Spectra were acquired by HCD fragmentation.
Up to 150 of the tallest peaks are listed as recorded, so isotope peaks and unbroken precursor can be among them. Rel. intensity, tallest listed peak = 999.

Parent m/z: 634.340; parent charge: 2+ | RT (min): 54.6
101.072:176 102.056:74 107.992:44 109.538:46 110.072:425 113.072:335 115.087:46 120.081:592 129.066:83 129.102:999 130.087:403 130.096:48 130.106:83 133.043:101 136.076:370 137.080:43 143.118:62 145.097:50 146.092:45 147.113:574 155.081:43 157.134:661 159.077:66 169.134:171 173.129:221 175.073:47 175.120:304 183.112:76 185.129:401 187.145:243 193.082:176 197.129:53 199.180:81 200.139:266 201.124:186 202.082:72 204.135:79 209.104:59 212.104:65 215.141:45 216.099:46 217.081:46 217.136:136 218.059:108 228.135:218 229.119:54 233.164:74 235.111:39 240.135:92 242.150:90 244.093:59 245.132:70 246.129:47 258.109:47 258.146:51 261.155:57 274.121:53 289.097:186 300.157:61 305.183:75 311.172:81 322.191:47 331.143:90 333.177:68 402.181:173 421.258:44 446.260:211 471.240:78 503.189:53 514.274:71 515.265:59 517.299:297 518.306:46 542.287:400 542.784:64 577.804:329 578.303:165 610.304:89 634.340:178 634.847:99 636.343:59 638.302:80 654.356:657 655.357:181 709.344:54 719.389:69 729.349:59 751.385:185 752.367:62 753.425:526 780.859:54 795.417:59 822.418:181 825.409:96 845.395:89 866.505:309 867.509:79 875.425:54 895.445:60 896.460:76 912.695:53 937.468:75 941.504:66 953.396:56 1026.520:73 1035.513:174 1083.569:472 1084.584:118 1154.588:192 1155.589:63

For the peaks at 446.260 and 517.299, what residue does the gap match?
A gap of 71.039 fits alanine (A), residue mass 71.037.

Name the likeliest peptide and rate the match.
* LAGC[Carbamidomethyl]LVHALGEK | highly likely

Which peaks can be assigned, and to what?
internal AG-CO (101.072), immonium E (102.056), immonium H (110.072), internal AG (129.066), y1-H2O (129.102), y1-NH3 (130.087), y1-H2O M+1 (130.106), immonium C(cam) (133.043), y1 (147.113), a2 (157.134), b2 (185.129), internal HA (209.104), internal GC[Carbamidomethyl] (218.059), b3 (242.150), internal C[Carbamidomethyl]L-CO (246.129), y2-H2O (258.146), internal C[Carbamidomethyl]L (274.121), internal AGC[Carbamidomethyl] (289.097), internal LGE (300.157), internal GC[Carbamidomethyl]L (331.143), y3 (333.177), b4 (402.181), internal LVHA (421.258), y4 (446.260), b5 (515.265), y5 (517.299), y5 M+1 (518.306), y10++ (542.287), y10++ M+1 (542.784), y11++ (577.804), y11++ M+1 (578.303), y6-H2O (636.343), y6 (654.356), y6 M+1 (655.357), b7 (751.385), y7 (753.425), y8 (866.505), y8 M+1 (867.509), y10 (1083.569), y11 (1154.588), y11 M+1 (1155.589)

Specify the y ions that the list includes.
y1, y3, y4, y5, y6, y7, y8, y10 and y11.

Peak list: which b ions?
b2, b3, b4, b5 and b7.